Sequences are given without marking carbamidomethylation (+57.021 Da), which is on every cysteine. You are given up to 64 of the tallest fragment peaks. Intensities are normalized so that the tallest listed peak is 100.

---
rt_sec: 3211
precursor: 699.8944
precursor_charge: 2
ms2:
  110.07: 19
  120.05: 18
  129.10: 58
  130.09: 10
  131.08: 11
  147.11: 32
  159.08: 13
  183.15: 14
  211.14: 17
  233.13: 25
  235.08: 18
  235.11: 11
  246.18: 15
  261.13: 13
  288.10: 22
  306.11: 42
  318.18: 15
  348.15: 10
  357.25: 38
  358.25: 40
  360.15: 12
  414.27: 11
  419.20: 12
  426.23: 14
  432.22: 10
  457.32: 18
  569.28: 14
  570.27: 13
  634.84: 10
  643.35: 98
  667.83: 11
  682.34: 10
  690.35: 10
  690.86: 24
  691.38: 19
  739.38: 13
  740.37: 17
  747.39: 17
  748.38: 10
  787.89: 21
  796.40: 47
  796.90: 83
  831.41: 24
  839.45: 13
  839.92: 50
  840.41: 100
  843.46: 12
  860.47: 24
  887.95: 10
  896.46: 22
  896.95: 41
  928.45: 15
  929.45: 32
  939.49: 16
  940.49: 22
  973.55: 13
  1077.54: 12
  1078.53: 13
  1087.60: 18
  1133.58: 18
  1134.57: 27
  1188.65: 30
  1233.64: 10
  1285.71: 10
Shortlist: {"IPTNLIDEEKVK": "99%"}
Molecular formula: C62H107N15O21 | Calculated mass: 1397.7766 Da | Precursor mass error: -1.7 ppm | Bond coverage: 8 of 11 | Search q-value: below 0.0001 | Protein: Formate--tetrahydrofolate ligase (fhs, A0AB37MEQ1) | Observed mass: 1397.774 Da | Residues whose order the peaks leave open: D7-K10
Peak annotations: y1-H2O 129.10 | y1-NH3 130.09 | y1 147.11 | a2 183.15 | b2 211.14 | y2 246.18 | y3-NH3 357.25 | b4 426.23 | y11-NH3 2+ 634.84 | y11 2+ 643.35 | precursor-NH3 2+ 691.38 | y6 747.39 | y7 860.47 | y8 973.55 | y9 1087.60 | y10 1188.65 | y11 1285.71
Another precursor seems to contribute: ASM[Oxidation]ISPDFVGHTVAVHNGNK (3+, m/z 699.68): b2 159.08 | b3 306.11 | y3 318.18 | b4 419.20 | y4 432.22 | y5 569.28 | y7 739.38 | y9 939.49 | y11 1133.58

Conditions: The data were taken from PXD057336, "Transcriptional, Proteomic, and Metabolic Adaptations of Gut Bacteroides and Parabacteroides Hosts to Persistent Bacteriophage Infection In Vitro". Digestion protease: trypsin. Spectra from Orbitrap Exploris 480, fragmentation method HCD.